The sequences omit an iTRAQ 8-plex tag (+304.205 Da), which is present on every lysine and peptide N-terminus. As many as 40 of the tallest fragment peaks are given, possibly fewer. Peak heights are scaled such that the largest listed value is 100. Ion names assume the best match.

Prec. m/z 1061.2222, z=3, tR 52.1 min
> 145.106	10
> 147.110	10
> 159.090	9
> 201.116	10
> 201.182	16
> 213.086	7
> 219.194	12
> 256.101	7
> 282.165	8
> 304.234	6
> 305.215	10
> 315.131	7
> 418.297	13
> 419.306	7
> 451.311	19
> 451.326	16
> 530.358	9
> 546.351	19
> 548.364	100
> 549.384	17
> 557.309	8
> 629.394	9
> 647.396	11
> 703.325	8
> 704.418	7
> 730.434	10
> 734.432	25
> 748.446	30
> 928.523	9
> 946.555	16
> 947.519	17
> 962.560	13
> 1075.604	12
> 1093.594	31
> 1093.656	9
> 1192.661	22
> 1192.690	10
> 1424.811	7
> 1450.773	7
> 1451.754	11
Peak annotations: 451.31 -> y1, 548.36 -> y2, 962.56 -> y5, 418.30 -> b1, 546.35 -> b2, 647.40 -> b3, 748.45 -> b4, 946.56 -> b6, 1192.69 -> b8, 1450.77 -> b10, 530.36 -> y2-H2O, 629.39 -> b3-H2O, 730.43 -> b4-H2O, 928.52 -> b6-H2O, 1075.60 -> b7-H2O, 315.13 -> int. NEA, 703.33 -> int. PTFVEE, 159.09 -> immonium W
Sequences that fit:
1) LQTTPTFVEEVQENEAVDLWPK	high
Modifications: only the fixed ones
Chemical formula: C130[13C]14H225N33[15N]2O45
Error: -11.2 ppm
Backbone bonds with an ion: 10 of 21
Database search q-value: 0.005
Protein match: serine O-acetyltransferase (Ahy_B07g088804, A0A444YFK6)
Location: 96-117
Observed mass: 3180.645 Da
Termini: one end was not made by the enzyme
Residues the ladder does not order: P5-T6, F7-V8, V11-V17, D18-W20

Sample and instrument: Sample species: Arachis hypogaea. Sample conditions: run type: fraction series; material: shell; extract: high-pH reversed-phase peptide fraction; itraq channels: mixed treatment conditions. Proteins were proteolysed with trypsin. The spectra were recorded on TripleTOF 5600.